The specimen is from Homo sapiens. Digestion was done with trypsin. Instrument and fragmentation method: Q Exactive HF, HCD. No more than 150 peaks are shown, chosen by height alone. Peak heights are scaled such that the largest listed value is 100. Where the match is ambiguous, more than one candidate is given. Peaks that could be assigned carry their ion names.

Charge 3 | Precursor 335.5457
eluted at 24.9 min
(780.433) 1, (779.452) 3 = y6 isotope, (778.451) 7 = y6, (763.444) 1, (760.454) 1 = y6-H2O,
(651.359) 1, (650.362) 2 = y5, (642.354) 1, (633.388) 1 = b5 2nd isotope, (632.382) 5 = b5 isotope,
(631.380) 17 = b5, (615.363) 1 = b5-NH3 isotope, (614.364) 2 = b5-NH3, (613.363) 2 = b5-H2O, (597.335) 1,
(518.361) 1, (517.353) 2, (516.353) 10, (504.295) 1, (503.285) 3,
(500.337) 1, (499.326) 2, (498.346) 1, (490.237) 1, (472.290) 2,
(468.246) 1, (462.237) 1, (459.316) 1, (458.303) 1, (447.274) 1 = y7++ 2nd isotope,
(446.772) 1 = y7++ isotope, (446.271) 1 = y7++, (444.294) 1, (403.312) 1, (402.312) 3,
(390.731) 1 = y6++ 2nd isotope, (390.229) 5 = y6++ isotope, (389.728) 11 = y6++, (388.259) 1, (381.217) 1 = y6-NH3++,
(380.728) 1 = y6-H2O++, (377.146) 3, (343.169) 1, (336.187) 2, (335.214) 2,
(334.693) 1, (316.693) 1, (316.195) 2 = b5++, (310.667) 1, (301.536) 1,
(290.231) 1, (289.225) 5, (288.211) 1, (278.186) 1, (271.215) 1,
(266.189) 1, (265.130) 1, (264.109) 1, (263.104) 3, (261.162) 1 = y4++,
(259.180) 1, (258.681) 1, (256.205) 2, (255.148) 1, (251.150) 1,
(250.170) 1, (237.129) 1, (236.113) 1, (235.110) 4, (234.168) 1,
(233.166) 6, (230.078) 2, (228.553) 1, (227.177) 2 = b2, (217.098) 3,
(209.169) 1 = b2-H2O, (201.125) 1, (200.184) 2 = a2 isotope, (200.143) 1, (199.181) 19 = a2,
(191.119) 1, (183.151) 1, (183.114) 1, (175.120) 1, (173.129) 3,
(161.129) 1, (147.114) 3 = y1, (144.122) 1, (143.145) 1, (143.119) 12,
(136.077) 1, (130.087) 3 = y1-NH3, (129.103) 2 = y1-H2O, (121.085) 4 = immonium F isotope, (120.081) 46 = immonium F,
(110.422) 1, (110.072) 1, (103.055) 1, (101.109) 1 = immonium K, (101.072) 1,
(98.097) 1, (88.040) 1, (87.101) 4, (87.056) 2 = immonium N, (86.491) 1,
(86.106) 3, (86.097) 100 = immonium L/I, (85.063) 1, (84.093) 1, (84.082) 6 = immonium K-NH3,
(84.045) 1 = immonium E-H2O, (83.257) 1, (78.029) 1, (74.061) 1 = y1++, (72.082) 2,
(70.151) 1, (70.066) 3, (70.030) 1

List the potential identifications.
IIKEFINK - 85%; alternatively IIKFLNEK - 10%
The fragments do not clearly separate these candidates.

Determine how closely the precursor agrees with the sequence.
By calculation the m/z is 335.5428, which means an error of +8.6 ppm.

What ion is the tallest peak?
That peak, m/z 86.097, is immonium L/I: the immonium ion of leucine or isoleucine.